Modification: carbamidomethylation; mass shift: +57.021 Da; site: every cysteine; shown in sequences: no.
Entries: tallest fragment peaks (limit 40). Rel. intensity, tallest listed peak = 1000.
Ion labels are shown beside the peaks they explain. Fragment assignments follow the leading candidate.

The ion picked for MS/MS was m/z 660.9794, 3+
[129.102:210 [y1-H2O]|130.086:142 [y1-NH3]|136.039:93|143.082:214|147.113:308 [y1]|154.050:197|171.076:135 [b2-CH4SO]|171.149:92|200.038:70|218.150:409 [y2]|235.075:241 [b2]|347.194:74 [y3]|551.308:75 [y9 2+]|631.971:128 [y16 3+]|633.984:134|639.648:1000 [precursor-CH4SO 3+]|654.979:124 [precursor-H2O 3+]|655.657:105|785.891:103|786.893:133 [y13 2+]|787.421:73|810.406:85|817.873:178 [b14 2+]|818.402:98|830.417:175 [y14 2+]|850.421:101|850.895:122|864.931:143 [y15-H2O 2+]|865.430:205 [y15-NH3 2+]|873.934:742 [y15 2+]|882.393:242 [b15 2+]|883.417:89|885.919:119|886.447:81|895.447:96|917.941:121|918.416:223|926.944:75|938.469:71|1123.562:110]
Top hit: SM(ox)SSLQDDRDRVIDEAK
Reliability: 90%
Mods: oxidation on M2 | Formula: C78H133N25O33S | Precursor error: -2.8 ppm | Cleavages seen: 8 of 16 | Protein match: Golgin subfamily B member 1 (GOLGB1, Q14789) | Location: 2193-2209 | Taxon: Homo sapiens | Order taken from the database: L5-D8, R9-D14

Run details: This sample is of Homo sapiens origin. Digestion enzyme: trypsin. The method of fragmentation was HCD.